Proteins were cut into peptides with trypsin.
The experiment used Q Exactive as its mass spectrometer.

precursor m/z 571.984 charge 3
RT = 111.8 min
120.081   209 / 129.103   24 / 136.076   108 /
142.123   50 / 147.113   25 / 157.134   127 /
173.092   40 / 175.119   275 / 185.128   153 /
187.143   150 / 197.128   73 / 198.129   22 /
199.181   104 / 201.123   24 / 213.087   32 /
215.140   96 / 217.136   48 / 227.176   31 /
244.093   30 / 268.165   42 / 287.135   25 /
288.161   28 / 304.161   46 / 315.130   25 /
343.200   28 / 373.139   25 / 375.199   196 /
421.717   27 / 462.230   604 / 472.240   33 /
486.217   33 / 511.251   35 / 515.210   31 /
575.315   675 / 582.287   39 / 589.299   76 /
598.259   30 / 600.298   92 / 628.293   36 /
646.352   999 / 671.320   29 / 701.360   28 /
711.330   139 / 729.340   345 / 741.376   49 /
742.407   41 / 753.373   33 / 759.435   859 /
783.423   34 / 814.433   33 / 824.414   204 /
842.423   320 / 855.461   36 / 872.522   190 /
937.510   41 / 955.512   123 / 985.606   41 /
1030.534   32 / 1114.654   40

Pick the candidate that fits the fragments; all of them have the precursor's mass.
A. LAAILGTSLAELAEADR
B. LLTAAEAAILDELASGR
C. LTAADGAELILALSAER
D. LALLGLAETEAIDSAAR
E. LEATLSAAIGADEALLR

C: LTAADGAELILALSAER. Number of matched b and y ions: 2 for A, 2 for B, 17 for C, 2 for D and 1 for E.

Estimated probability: 99%
Annotated peaks: 157.134 = int. LA-CO; 173.092 = int. TA; 175.119 = y1; 185.128 = int. LA; 187.143 = a2; 197.128 = b2-H2O; 198.129 = b2-H2O+i; 199.181 = int. LI-CO; 201.123 = int. LS; 215.140 = b2; 227.176 = int. LI; 244.093 = int. ADG; 268.165 = b3-H2O; 287.135 = y2-NH3; 288.161 = y5²⁺; 304.161 = y2; 315.130 = int. AADG; 343.200 = int. ALSA; 375.199 = y3; 462.230 = y4; 472.240 = b5; 511.251 = b6-H2O; 575.315 = y5; 582.287 = b7-H2O; 600.298 = b7; 646.352 = y6; 711.330 = b8-H2O; 729.340 = b8; 742.407 = y7-NH3; 759.435 = y7; 814.433 = a9; 824.414 = b9-H2O; 842.423 = b9; 872.522 = y8; 937.510 = b10-H2O; 955.512 = b10; 985.606 = y9; 1114.654 = y10